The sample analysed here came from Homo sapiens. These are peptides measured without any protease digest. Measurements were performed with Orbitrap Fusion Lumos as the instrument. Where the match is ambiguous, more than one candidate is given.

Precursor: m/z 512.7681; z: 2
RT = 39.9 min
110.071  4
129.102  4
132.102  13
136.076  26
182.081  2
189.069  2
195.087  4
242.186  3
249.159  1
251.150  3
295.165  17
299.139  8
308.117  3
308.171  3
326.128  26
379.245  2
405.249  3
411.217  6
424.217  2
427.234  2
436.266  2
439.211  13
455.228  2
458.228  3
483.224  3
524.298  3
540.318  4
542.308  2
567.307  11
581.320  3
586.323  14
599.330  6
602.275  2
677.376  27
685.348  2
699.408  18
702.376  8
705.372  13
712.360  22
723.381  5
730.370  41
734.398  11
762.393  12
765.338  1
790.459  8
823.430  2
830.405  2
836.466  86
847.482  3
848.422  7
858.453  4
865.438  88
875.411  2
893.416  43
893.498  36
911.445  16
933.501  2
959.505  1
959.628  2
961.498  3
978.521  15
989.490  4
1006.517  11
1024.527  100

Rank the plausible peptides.
1. MGHLKYYL	0.99

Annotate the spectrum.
{"110.071": "imm(H)", "132.102": "y1", "136.076": "imm(Y)", "189.069": "b2", "195.087": "int GH", "242.186": "int LK", "251.150": "int HL", "295.165": "y2", "308.117": "b3-H2O", "308.171": "int GHL", "326.128": "b3", "379.245": "int HLK", "405.249": "int LKY", "411.217": "a4", "436.266": "int GHLK", "439.211": "b4", "455.228": "int KYY", "458.228": "y3", "542.308": "int HLKY", "567.307": "b5", "586.323": "y4", "699.408": "y5", "702.376": "a6", "712.360": "b6-H2O", "730.370": "b6", "836.466": "y6", "1024.527": "precursor"}

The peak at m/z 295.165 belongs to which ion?
The ion y2 gives the peak at m/z 295.165; it corresponds to the last 2 residues (YL), charge 1+.